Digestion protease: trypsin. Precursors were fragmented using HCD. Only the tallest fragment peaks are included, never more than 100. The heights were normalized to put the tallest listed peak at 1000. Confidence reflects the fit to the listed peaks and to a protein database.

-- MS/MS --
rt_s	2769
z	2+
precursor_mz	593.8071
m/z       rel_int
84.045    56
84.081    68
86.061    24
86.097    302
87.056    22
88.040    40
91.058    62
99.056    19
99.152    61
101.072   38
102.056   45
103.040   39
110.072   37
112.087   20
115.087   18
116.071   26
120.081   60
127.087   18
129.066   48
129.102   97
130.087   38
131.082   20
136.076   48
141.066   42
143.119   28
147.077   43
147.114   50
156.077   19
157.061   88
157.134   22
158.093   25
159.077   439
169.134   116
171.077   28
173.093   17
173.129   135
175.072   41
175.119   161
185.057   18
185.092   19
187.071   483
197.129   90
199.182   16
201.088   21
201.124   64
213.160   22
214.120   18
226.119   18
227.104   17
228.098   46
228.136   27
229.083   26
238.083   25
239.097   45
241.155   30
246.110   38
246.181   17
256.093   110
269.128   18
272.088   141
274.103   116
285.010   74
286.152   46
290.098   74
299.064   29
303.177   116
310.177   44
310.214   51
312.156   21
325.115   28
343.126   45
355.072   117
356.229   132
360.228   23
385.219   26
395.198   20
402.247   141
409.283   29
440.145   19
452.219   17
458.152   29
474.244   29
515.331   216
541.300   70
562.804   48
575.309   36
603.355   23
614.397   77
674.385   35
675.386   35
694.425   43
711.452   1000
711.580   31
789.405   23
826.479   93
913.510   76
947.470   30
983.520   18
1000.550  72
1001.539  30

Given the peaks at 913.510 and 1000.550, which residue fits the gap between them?
Subtraction gives 87.040, which matches the residue mass of serine (S) (87.032).

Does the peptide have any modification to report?
No, none to report.

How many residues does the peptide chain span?
11 residues long.

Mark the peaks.
immonium Q-NH3 (84.045), immonium L/I (86.097), a1 (88.040), immonium Q (101.072), immonium R-NH3 (112.087), int(SS-CO) (147.077), int(SS-H2O) (157.061), y1-NH3 (158.093), a2 (159.077), int(PV-CO) (169.134), int(SS) (175.072), y1 (175.119), b2 (187.071), int(PV) (197.129), int(VL) (213.160), int(VQ) (228.136), a3 (246.110), b3-H2O (256.093), int(SSD-H2O) (272.088), b3 (274.103), y2-NH3 (286.152), int(SSD) (290.098), y2 (303.177), int(PVL) (310.214), int(DPV) (312.156), b4-H2O (343.126), y6++ (356.229), y3-NH3 (385.219), y3 (402.247), int(PVLV) (409.283), b5-H2O (458.152), y4 (515.331), y5 (614.397), y6-NH3 (694.425), y6 (711.452), y7 (826.479), y8 (913.510), y9-NH3 (983.520), y9 (1000.550)

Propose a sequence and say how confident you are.
DASSDPVLVQR, probability 0.99

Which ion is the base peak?
That's y6 at m/z 711.452, in other words the last 6 residues (PVLVQR), charge 1+.

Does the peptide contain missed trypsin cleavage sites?
Missed cleavages: none.

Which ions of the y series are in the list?
y1, y2, y3, y4, y5, y6, y7, y8 and y9.

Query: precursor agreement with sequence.
Calculated m/z: 593.8068; error: +0.6 ppm.